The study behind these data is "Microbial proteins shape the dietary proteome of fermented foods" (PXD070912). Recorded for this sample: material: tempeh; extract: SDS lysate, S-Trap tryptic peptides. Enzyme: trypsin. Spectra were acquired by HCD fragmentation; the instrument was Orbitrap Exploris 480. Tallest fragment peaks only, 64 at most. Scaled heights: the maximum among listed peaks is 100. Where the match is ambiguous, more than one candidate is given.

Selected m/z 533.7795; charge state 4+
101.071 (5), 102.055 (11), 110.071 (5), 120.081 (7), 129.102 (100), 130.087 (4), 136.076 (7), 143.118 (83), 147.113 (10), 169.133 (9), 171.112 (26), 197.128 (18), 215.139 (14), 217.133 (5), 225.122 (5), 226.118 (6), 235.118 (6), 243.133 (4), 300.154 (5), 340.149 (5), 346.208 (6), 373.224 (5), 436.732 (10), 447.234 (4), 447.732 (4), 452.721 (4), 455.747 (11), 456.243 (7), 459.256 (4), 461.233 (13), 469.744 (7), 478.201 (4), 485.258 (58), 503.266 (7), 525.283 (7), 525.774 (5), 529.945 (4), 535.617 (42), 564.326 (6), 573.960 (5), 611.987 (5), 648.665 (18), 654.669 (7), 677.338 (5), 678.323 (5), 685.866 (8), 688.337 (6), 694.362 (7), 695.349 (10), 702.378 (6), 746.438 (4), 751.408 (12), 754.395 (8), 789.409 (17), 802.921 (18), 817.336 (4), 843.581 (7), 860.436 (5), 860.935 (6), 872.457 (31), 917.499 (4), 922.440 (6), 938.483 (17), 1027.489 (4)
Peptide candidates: {"GLEIDPHNEPLKSGLADAQK": "confident"}
Formula: C92H150N26O32
Matched intensity: 55%
Bond coverage: 13 of 19
Observed mass: 2131.089 Da
Fragment annotation: 101.07 (Imm-Q); 102.06 (Imm-E); 110.07 (Imm-H); 129.10 (y1-H2O); 130.09 (y1-NH3); 143.12 (a2); 147.11 (y1); 171.11 (b2); 300.15 (b3); 346.21 (y3); 459.26 (y9^2); 461.23 (y4); 478.20 (int(PHNE)); 503.27 (y14^3); 535.62 (y15^3); 564.33 (y11^2); 573.96 (y16^3); 654.67 (y18^3); 685.87 (y13^2); 688.34 (int(PHNEPL)); 702.38 (y7); 754.40 (y14^2); 789.41 (y8); 802.92 (y15^2); 860.44 (y16^2); 860.94 (y16^2+i); 917.50 (y9)